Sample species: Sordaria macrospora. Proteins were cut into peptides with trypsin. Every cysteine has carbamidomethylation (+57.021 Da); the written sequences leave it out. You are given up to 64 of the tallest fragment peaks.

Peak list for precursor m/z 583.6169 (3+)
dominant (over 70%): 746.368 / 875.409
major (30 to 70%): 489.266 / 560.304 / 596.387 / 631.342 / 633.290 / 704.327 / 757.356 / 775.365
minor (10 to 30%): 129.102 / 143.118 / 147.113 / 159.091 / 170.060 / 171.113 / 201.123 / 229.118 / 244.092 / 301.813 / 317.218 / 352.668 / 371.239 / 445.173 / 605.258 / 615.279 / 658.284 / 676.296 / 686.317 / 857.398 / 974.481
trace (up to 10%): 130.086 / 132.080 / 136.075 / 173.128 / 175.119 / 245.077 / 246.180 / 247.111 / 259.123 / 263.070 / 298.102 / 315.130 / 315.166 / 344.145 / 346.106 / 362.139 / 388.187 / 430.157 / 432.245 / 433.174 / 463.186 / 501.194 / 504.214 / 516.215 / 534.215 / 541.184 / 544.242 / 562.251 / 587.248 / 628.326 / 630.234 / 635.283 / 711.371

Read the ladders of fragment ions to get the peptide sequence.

The 3+ precursor at m/z 583.6169 corresponds to a neutral mass of 1747.829 Da.

From a start of water plus a proton (19.018), the y ions read from the C-terminal end:
y1 147.113: +128.095 = K
y2 246.180: +99.067 = V
y3 317.218: +71.038 = A
y4 432.245: +115.027 = D
y5 489.266: +57.021 = G
y6 560.304: +71.038 = A
y7 631.342: +71.038 = A
y8 746.368: +115.026 = D
y9 875.409: +129.041 = E
y10 974.481: +99.072 = V
Intact peptide (MH+) less the final y ion: 774.36 = a gap, left open

b ladder, read from the N-terminal end, beginning with a proton (1.007):
b2 247.111: +246.104 = possibly M(+15.99) + V (order not shown)
b3 362.139: +115.028 = D
b4 463.186: +101.047 = T
b5 562.251: +99.065 = V
b6 633.290: +71.039 = A
b7 704.327: +71.037 = A
b8 775.365: +71.038 = A

Combined: (246.104 Da)DTVAAAVEDAAGDAVK. These steps give only the mass of each gap.

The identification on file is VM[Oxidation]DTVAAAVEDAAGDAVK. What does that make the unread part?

246.104 Da is VM[Oxidation], whose residues add up to 246.104.
Its calculated mass is 1747.830 Da, and the precursor gives 1747.829.

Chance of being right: 99%
Assigned peaks: 129.102 is y_1-H2O, 130.086 is y_1-NH3, 143.118 is int(VA-CO), 147.113 is y_1, 171.113 is int(VA), 173.128 is int(TV-CO), 201.123 is int(TV), 229.118 is int(VE), 244.092 is int(AGD), 245.077 is int(ED), 246.180 is y_2, 247.111 is b_2, 263.070 is int(M[Oxidation]D), 315.130 is int(DAAG), 317.218 is y_3, 344.145 is int(VED), 362.139 is b_3, 432.245 is y_4, 445.173 is b_4-H2O, 463.186 is b_4, 489.266 is y_5, 544.242 is b_5-H2O, 560.304 is y_6, 562.251 is b_5, 615.279 is b_6-H2O, 631.342 is y_7, 633.290 is b_6, 686.317 is b_7-H2O, 704.327 is b_7, 711.371 is b_8-CH4SO, 746.368 is y_8, 757.356 is b_8-H2O, 775.365 is b_8, 857.398 is y_9-H2O, 875.409 is y_9, 974.481 is y_10